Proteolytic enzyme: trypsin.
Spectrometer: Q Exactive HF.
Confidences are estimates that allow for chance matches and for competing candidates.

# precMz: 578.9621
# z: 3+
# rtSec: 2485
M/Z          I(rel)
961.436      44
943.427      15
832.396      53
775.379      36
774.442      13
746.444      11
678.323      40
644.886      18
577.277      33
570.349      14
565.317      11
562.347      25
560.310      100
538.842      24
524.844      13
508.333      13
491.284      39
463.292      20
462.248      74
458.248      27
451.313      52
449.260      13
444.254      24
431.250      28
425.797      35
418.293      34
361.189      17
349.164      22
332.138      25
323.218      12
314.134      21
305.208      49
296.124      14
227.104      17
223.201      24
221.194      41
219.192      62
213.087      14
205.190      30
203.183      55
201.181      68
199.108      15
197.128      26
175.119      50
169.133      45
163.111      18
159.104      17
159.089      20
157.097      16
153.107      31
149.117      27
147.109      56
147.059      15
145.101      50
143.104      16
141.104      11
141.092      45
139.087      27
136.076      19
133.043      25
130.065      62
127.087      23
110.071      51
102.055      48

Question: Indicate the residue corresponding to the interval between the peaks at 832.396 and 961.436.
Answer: The gap amounts to 129.040; the matching residue is glutamate (E) at residue mass 129.043.

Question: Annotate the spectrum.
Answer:
E immonium	102.06
W immonium	159.09
y1	175.12
internal PTD-H2O	296.12
internal PTD	314.13
y2-NH3	332.14
y2	349.16
y3	462.25
a1	463.29
b2-H2O	560.31
y4	577.28
y5	678.32
a4	746.44
b4	774.44
y6	775.38
y7	832.40
y8-H2O	943.43
y8	961.44

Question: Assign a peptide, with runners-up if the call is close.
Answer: [+304.2054]-WSPVEGPTDIC[+71.0371]R (confidence 90%)

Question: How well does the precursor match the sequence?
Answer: The calculated m/z comes out at 578.9644, for an error of -4.0 ppm.

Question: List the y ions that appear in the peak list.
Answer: y1, y2, y3, y4, y5, y6, y7 and y8.

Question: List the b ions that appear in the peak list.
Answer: b4.